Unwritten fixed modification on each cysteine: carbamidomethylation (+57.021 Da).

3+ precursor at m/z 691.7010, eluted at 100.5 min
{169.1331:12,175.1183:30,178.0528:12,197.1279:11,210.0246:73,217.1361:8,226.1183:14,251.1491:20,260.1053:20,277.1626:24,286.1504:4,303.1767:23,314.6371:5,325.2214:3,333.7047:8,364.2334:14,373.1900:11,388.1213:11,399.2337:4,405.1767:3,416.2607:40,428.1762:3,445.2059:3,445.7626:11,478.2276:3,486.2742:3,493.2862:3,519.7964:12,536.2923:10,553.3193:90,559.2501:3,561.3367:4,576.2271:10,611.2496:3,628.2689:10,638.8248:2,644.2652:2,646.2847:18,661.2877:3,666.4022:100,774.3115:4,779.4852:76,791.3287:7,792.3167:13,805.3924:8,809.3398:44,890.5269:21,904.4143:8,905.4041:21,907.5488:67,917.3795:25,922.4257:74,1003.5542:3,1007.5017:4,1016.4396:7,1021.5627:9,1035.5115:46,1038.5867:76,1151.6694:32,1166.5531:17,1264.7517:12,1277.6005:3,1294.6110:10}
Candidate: KDSNNSYLIMQILHLQR - 99%
PTMs: none; Elemental formula: C90H149N27O27S; Intensity explained: 83%; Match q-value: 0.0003; Source protein: Leucine-rich repeat-containing protein DDB_G0290503 isoform X1 (LOC106569441, A0ABM3CUI0); Protein positions: 700-716; Species: Salmo salar; Neutral mass: 2072.081 Da; Order not fixed by the main ion series: K1-N4
Interpreted peaks: y1 175.1183, b2-H2O 226.1183, int LH 251.1491, int MQ 260.1053, y4²⁺ 277.1626, y2-NH3 286.1504, y2 303.1767, b6-H2O²⁺ 314.6371, y5²⁺ 333.7047, int ILH 364.2334, int IMQ 373.1900, y3-NH3 399.2337, b7²⁺ 405.1767, y3 416.2607, b4-NH3 428.1762, b4 445.2059, y7-NH3²⁺ 445.7626, int NSYL 478.2276, int LIMQ 486.2742, y8²⁺ 519.7964, y4-NH3 536.2923, y4 553.3193, b5 559.2501, b6-H2O 628.2689, b6 646.2847, y5 666.4022, y6 779.4852, b7-H2O 791.3287, b7-NH3 792.3167, b7 809.3398, y7-NH3 890.5269, b8-H2O 904.4143, b8-NH3 905.4041, y7 907.5488, b8 922.4257, y8-NH3 1021.5627, b9 1035.5115, y8 1038.5867, y9 1151.6694, b10 1166.5531, y10 1264.7517, b11 1294.6110

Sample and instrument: The sample under study is from Salmo salar. Proteolysis was carried out with trypsin. Spectra from Q Exactive.